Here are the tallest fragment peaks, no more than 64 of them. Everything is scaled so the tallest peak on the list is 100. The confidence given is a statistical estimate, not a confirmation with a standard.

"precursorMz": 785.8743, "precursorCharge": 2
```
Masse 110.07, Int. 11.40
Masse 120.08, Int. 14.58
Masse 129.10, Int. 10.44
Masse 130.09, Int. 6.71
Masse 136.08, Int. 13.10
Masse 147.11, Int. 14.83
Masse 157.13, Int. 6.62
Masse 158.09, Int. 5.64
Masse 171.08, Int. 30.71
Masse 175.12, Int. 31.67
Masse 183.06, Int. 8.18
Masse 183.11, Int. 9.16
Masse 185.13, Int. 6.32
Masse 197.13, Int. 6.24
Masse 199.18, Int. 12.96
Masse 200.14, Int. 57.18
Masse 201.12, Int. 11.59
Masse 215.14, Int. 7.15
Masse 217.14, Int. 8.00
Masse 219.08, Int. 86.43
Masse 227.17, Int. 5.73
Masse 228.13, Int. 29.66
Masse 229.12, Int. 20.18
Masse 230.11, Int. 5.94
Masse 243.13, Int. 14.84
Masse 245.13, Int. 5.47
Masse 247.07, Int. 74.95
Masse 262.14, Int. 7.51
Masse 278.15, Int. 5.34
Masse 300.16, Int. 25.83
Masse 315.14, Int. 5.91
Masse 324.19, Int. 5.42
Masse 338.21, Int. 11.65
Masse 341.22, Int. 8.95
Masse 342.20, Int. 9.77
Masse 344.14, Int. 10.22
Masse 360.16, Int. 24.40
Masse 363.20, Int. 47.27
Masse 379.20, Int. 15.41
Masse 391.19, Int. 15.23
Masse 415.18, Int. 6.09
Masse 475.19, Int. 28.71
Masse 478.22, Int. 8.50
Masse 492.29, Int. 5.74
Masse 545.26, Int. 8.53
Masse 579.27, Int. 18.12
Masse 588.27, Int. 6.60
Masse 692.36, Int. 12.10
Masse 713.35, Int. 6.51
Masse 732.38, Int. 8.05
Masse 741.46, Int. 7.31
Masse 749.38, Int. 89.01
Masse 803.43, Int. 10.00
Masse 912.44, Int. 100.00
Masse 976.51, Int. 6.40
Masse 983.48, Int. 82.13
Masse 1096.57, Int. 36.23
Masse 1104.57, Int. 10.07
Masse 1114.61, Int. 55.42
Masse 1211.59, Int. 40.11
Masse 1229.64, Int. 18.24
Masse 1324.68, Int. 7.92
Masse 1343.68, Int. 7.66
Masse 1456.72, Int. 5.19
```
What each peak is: 175.12 is y1 | 363.20 is y3 | 478.22 is y4 | 579.27 is y5 | 692.36 is y6 | 749.38 is y7 | 912.44 is y8 | 983.48 is y9 | 1096.57 is y10 | 1211.59 is y11 | 1324.68 is y12 | 247.07 is b2 | 360.16 is b3 | 475.19 is b4 | 588.27 is b5 | 158.09 is y1-NH3 | 219.08 is a2 | 157.13 is internal LA-CO | 185.13 is internal LA | 197.13 is internal LT-H2O | 201.12 is internal LD-CO | 215.14 is internal LT | 217.14 is internal ML-CO | 229.12 is internal LD | 245.13 is internal ML | 300.16 is internal DLA | 342.20 is internal LDL | 136.08 is immonium Y
First choice: DMLDLAYGLTDTSR [99%]
Share of listed intensity explained: 63% | Residues whose order the peaks leave open: D1-M2, T12-S13

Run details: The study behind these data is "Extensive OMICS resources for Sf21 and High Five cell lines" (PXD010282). The study's record names Spodoptera frugiperda and Trichoplusia ni. Sample conditions: strain: Sf21; material: cells; extract: tryptic peptides, high pH reversed-phase prefractionated; method: MaxQuant Andromeda peak list, HCD FTMS. enzyme=trypsin. Processing: isotope clusters collapsed and converted to charge 1; other peaks left as measured.